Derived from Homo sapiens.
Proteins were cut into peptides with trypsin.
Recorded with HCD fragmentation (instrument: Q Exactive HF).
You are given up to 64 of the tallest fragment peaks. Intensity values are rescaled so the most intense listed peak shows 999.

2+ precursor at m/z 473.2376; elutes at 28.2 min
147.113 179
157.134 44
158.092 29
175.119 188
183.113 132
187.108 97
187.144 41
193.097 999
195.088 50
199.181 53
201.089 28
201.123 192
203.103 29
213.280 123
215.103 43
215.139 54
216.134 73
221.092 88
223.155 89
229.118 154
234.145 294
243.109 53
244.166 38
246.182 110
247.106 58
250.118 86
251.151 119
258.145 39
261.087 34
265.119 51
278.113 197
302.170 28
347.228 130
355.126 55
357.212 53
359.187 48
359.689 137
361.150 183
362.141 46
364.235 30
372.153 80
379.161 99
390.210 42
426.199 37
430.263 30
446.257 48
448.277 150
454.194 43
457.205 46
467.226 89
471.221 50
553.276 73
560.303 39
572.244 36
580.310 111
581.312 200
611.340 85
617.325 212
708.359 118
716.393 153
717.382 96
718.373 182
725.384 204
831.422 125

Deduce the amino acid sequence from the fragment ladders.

From precursor m/z 473.2376 and charge 2+, the neutral mass comes to 944.461 Da.

The y series goes from the C-terminus, and its starting value is water plus a proton (19.018):
y1 147.113: +128.095 = K
y2 234.145: +87.032 = S
y3 347.228: +113.083 = L/I
y4 448.277: +101.049 = T
y5 611.340: +163.063 = Y
y6 725.384: +114.044 = N
Delta mass, final y ion to intact peptide (MH+): 220.08 = a gap, perhaps G + Y

Result: <gap 220.08>NYTLSK, incomplete where a mass is shown. Each L may be isoleucine.

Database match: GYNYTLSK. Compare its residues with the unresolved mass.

GY weighs 220.085, for the gap of 220.08.
The whole peptide comes to 944.460 Da, against 944.461 measured.

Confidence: 0.99
Labelled peaks: a(2) = 193.10, y(2) = 234.15, y(6) = 725.38, int(NYT-H2O) = 361.15, y(1) = 147.11, y(4) = 448.28, y(3) = 347.23, y(6)-NH3 = 708.36, int(NYT) = 379.16, b(2) = 221.09, y(5) = 611.34, y(2)-H2O = 216.13, y(4)-H2O = 430.26, int(TLS) = 302.17